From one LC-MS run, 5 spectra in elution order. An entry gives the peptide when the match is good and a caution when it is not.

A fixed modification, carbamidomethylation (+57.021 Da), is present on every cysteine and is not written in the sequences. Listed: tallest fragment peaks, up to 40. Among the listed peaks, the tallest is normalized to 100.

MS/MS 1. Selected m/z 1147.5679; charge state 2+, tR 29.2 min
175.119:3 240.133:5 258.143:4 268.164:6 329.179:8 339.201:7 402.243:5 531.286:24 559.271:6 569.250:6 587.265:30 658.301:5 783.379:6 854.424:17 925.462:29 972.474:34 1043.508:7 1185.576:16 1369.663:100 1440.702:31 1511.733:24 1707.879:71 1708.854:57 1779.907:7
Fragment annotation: 175.12 y1+, 402.24 y3+, 531.29 y4+, 972.47 y9+, 1043.51 y10+, 1185.58 y12+, 1369.66 y14+, 1440.70 y15+, 1511.73 y16+, 1707.88 y18+, 258.14 b2+, 587.27 b5+, 783.38 b7+, 854.42 b8+, 925.46 b9+, 240.13 b2-H2O+, 569.25 b5-H2O+, 559.27 a5+, 268.16 APV internal, 339.20 APVA internal
ID: KEEEAPVAAP[Oxidation]AAAAPTGADEQVR [75%]

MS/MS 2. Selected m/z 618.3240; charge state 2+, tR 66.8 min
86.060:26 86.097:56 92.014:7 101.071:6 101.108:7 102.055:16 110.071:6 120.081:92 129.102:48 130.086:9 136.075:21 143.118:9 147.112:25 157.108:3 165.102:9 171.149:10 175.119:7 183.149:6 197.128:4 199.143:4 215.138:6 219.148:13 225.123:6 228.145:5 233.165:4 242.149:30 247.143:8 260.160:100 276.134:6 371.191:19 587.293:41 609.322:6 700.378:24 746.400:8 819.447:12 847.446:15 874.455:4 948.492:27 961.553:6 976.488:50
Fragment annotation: 147.11 y1+, 260.16 y2+, 228.15 b2+, 587.29 b5+, 700.38 b6+, 847.45 b7+, 976.49 b8+, 129.10 y1-H2O+, 130.09 y1-NH3+, 242.15 y2-H2O+, 371.19 y3-H2O+, 819.45 a7+, 948.49 a8+, 609.32 precursor-H2O++, 86.10 immonium L/I, 101.11 immonium K, 102.06 immonium E, 120.08 immonium F
ID: RAPFDLFEP[Oxidation]K [90%]
Monoisotopic mass: 1234.6346 Da | Precursor error: -1.0 ppm | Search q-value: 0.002

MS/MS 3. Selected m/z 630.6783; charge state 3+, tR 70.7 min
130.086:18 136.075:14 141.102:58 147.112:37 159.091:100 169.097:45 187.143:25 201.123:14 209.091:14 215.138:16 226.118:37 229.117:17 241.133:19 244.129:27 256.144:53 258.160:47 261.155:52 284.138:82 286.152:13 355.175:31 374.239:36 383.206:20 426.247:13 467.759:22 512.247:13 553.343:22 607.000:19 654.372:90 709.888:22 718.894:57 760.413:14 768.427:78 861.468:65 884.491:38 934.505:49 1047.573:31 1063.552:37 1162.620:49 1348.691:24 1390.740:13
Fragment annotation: none made
ID: unknown

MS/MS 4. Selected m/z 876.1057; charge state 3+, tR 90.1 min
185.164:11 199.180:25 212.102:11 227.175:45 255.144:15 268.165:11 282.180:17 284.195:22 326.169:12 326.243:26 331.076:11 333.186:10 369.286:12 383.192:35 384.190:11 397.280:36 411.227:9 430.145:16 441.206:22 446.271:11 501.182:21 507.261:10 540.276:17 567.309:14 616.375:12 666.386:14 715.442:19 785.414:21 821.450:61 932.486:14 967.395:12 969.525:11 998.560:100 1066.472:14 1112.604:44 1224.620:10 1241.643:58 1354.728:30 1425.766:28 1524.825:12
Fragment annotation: 255.14 y2+, 384.19 y3+, 441.21 y4+, 540.28 y5+, 821.45 y8+, 411.23 y8++, 212.10 y4-H2O++, 932.49 y9-NH3+
ID: GIYPAVDPLDSTSTM[Oxidation]LQPAIVGEVH [55%]

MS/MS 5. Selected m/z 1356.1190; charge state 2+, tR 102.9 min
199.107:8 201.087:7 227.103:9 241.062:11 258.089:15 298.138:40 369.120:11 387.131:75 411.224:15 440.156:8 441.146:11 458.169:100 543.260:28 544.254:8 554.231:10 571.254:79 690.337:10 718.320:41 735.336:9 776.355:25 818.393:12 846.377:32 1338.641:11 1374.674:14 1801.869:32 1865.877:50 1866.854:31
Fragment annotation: 776.36 y6+, 1865.88 y17+, 258.09 b2+, 387.13 b3+, 458.17 b4+, 571.25 b5+, 718.32 b6+, 846.38 b7+, 1801.87 y17-CH4SO+, 369.12 b3-H2O+, 440.16 b4-H2O+, 543.26 a5+, 199.11 PE-CO internal, 201.09 EA internal, 227.10 PE internal, 298.14 PEA internal, 411.22 PEAL internal
ID: CPEALFQPSFLGM[Oxidation]EAAGIHELTYN [85%]
Monoisotopic mass: 2710.2407 Da | Precursor error: -6.4 ppm | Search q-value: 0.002 | Peptide ends: one end was not made by the enzyme

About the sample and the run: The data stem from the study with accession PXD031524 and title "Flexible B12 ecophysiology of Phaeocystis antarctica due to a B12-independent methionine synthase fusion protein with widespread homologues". Source species: Phaeocystis antarctica. Digestion: trypsin. Note that the instrument was Q Exactive.